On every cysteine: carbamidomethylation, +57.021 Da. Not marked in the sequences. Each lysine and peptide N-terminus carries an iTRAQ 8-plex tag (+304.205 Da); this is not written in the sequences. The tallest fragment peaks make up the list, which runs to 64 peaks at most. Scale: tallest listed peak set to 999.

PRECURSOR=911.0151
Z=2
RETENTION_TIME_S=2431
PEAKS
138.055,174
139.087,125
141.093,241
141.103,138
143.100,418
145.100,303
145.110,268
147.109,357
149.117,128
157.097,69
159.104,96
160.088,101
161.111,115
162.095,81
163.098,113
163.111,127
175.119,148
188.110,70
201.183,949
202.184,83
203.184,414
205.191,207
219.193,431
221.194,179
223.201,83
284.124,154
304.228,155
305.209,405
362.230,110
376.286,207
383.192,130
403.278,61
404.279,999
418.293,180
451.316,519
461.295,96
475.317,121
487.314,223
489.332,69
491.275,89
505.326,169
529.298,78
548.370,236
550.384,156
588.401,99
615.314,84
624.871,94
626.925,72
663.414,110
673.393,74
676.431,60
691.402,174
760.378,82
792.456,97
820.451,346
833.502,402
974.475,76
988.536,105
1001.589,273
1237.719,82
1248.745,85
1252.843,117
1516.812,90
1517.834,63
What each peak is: [(451.32, "y1 +K"), (550.38, "y2 +V"), (833.50, "y5 +PGE"), (1001.59, "y7 +PA"), (404.28, "b1 +V"), (505.33, "b2 +T"), (691.40, "b3 +W"), (820.45, "b4 +E"), (988.54, "b6 +PA"), (487.31, "b2-H2O"), (673.39, "b3-H2O"), (376.29, "a1"), (663.41, "a3"), (792.46, "a4"), (284.12, "int PGE"), (383.19, "int PGEV"), (305.21, "cleaved tag")]
Call: VTWEPAPGEVK - very high
Modifications: only the fixed ones | Formula: C70[13C]14H133N19[15N]2O23 | Precursor error: -7.5 ppm | Matched intensity: 37% | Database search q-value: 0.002 | From protein: Collagen alpha-1(XII) chain (COL12A1, Q99715) | Measured neutral mass: 1820.016 Da

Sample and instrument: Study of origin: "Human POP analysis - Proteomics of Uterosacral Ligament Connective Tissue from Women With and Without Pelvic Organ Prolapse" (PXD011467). The sample derives from Homo sapiens. Sample conditions: material: uterosacral ligament connective tissue. Proteolysis was carried out with trypsin. Note that the instrument was Q Exactive.